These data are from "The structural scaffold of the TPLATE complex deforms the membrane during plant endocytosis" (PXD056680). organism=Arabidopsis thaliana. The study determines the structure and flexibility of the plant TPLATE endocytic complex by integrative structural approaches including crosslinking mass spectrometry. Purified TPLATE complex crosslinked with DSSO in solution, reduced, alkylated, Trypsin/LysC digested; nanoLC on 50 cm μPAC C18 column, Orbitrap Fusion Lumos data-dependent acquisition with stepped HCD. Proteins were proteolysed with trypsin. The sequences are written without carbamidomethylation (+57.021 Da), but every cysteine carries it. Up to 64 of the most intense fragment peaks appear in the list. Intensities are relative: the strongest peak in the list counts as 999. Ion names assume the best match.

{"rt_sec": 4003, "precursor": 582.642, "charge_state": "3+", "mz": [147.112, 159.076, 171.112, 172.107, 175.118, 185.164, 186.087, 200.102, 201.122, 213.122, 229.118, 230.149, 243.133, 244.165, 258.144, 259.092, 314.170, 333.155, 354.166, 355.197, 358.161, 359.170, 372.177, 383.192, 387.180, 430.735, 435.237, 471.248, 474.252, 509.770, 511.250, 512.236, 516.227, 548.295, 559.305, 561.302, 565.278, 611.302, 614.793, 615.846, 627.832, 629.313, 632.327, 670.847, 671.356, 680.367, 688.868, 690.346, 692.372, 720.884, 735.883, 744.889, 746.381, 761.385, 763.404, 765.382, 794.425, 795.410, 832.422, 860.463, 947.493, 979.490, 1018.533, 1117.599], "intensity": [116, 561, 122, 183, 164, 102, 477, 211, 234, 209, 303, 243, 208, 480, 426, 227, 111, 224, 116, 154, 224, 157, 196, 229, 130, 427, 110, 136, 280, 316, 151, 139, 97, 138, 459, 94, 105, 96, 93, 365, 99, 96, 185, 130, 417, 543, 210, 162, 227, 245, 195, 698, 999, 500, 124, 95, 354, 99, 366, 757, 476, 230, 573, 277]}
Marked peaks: y(1) = 147.112; y(3) = 435.237; y(6) = 692.372; y(7) = 763.404; y(8) = 860.463; y(8)^2 = 430.735; y(9) = 947.493; y(9)^2 = 474.252; y(10) = 1018.533; y(10)^2 = 509.770; y(11) = 1117.599; y(11)^2 = 559.305; y(12)^2 = 615.846; y(13)^2 = 680.367; y(14)^2 = 744.889; y(15)^2 = 794.425; b(2) = 159.076; b(3) = 258.144; b(5) = 516.227; b(6) = 629.313; y(7)-NH3 = 746.381; y(13)-H2O^2 = 671.356; y(14)-H2O^2 = 735.883; b(6)-H2O = 611.302; a(3) = 230.149; AV internal = 171.112; VE-CO internal = 201.122; VE internal = 229.118; EI internal = 243.133; EE internal = 259.092; EEI-H2O internal = 354.166; VASP internal = 355.197; VEE internal = 358.161; EEI internal = 372.177
Matches:
1. SAVEEIVASPASAVCKK (confidence 99%)
Mods: only the fixed ones; Molecular formula: C74H128N20O26S; Monoisotopic mass: 1744.9029 Da; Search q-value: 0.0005